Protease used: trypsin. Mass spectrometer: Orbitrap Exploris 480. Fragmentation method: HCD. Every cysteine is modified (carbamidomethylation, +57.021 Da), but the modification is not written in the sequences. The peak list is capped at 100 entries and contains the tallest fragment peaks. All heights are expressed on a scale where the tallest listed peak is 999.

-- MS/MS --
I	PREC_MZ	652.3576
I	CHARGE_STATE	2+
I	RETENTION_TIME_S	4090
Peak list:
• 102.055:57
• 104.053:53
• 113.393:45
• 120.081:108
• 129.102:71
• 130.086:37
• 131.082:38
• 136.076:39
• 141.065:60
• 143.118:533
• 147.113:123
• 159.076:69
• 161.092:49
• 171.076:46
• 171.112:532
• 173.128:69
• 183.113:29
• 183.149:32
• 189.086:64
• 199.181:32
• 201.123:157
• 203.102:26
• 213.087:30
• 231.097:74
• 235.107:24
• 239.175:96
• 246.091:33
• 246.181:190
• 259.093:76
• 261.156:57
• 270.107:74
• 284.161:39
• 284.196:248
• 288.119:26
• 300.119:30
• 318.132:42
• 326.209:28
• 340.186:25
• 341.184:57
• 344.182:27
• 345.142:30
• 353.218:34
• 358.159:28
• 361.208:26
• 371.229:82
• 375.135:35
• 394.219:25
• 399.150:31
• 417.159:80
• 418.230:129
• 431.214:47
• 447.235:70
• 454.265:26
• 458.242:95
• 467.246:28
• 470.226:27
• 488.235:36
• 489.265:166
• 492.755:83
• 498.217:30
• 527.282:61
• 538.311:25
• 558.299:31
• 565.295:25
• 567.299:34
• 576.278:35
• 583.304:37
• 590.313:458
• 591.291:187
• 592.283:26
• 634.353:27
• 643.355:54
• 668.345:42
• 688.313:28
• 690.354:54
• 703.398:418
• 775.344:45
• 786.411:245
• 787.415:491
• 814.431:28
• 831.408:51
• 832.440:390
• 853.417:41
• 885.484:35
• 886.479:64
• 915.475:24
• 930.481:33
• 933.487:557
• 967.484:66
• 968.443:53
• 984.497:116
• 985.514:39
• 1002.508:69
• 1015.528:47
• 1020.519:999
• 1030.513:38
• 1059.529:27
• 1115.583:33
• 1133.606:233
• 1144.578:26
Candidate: GLLSTEITAGDVK (high)
Modifications: none | Formula: C56H98N14O21 | Theoretical neutral mass: 1302.7031 Da | Matched intensity: 65% | Backbone bonds with an ion: 11 of 12 | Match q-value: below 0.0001 | Measured neutral mass: 1302.701 Da | Residues whose order the peaks leave open: G1-L2
Ion assignments: [(102.055, "imm(E)"), (129.102, "y1-H2O"), (130.086, "y1-NH3"), (143.118, "a2"), (147.113, "y1"), (161.092, "internal-ST-CO"), (171.076, "internal-ST-H2O"), (171.112, "b2"), (173.128, "internal-LS-CO"), (183.113, "internal-LS-H2O"), (189.086, "internal-ST"), (201.123, "internal-LS"), (203.102, "internal-TE-CO"), (213.087, "internal-TE-H2O"), (231.097, "internal-TE"), (246.181, "y2"), (284.196, "b3"), (344.182, "y3-NH3"), (345.142, "internal-TAGD"), (353.218, "b4-H2O"), (361.208, "y3"), (371.229, "b4"), (418.230, "y4"), (431.214, "internal-LSTE"), (454.265, "b5-H2O"), (458.242, "y9-H2O 2+"), (467.246, "y9 2+"), (489.265, "y5"), (558.299, "y11-H2O 2+"), (583.304, "b6-H2O"), (590.313, "y6"), (643.355, "precursor-H2O 2+"), (703.398, "y7"), (814.431, "y8-H2O"), (832.440, "y8"), (886.479, "b9"), (915.475, "y9-H2O"), (933.487, "y9"), (1002.508, "y10-H2O"), (1020.519, "y10"), (1115.583, "y11-H2O"), (1133.606, "y11")]
Another precursor seems to contribute: GTEEVPLEWGGK [z=2] - b2 159.076, y3 261.156, b3 288.119, b4 417.159, y4 447.235, y5 576.278, y7 786.411, y8 885.484